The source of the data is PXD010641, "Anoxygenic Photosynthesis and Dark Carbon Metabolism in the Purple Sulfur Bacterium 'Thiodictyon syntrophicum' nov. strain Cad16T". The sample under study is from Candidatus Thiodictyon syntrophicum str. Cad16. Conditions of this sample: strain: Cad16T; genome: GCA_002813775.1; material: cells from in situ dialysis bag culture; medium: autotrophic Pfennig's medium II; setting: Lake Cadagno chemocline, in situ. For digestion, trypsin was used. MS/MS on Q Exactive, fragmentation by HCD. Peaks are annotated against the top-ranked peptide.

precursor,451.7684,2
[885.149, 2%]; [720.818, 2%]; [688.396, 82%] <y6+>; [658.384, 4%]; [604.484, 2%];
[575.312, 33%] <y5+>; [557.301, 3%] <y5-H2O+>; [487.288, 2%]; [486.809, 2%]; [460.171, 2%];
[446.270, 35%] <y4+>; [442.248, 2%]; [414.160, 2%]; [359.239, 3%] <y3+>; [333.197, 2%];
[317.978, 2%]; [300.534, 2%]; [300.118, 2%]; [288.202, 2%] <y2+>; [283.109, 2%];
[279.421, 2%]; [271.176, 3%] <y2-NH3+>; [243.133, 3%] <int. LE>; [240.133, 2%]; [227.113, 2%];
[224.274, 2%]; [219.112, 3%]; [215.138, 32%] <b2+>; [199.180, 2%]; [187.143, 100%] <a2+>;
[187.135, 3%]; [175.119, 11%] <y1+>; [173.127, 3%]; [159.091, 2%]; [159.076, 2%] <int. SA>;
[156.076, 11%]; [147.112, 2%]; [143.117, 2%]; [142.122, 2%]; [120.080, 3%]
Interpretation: TLLESAIR
Est. probability: 99%
Elemental formula: C39H71N11O13; Calculated monoisotopic mass: 901.5233 Da; Precursor mass error: -1.1 ppm; Explained intensity: 81%; Species: Candidatus Thiodictyon; Precursor neutral mass: 901.522 Da; Residues the ladder does not order: T1-L2